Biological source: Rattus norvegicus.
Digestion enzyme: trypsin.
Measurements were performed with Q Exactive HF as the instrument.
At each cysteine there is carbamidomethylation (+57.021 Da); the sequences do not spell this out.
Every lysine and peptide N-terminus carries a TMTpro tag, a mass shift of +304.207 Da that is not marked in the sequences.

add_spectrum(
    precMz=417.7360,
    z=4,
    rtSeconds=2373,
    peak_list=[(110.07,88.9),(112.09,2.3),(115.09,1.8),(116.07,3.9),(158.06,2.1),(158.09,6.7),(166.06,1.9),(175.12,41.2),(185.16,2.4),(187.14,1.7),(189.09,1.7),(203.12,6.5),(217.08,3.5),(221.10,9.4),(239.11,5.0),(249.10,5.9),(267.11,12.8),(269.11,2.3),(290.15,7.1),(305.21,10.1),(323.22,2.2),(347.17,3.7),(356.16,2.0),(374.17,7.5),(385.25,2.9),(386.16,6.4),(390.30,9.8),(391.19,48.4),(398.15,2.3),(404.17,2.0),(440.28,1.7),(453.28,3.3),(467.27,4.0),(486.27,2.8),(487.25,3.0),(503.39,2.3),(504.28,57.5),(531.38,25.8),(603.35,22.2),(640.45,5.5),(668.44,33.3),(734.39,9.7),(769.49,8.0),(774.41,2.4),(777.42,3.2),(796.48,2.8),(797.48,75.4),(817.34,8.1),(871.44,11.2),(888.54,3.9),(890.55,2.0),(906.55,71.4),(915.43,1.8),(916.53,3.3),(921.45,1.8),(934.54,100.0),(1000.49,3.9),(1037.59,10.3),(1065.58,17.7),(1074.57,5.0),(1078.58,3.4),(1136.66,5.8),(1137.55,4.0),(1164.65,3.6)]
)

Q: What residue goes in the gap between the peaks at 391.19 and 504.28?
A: The two peaks differ by 113.09; this matches leucine or isoleucine (L/I), residue mass 113.08.

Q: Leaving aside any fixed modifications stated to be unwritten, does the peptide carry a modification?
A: None.

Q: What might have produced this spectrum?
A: LIHEHMVITDR [near certain]

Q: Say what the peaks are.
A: {"110.07": "Imm-H", "112.09": "Imm-R-NH3", "158.09": "y1-NH3", "175.12": "y1", "189.09": "internal TD-CO", "217.08": "internal TD", "239.11": "internal HE-CO", "249.10": "internal HE-H2O", "267.11": "internal HE", "269.11": "internal HM", "290.15": "y2", "305.21": "tag ion", "374.17": "y3-NH3", "386.16": "internal HEH-H2O", "390.30": "a1", "391.19": "y3", "398.15": "internal EHM", "404.17": "internal HEH", "486.27": "y4-H2O", "487.25": "y4-NH3", "503.39": "a2", "504.28": "y4", "531.38": "b2", "603.35": "y5", "640.45": "a3", "668.44": "b3", "734.39": "y6", "769.49": "a4", "797.48": "b4", "871.44": "y7", "906.55": "a5", "916.53": "b5-H2O", "934.54": "b5", "1000.49": "y8", "1037.59": "a6", "1065.58": "b6", "1136.66": "a7", "1137.55": "y9", "1164.65": "b7"}

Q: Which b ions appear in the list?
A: b2, b3, b4, b5, b6 and b7.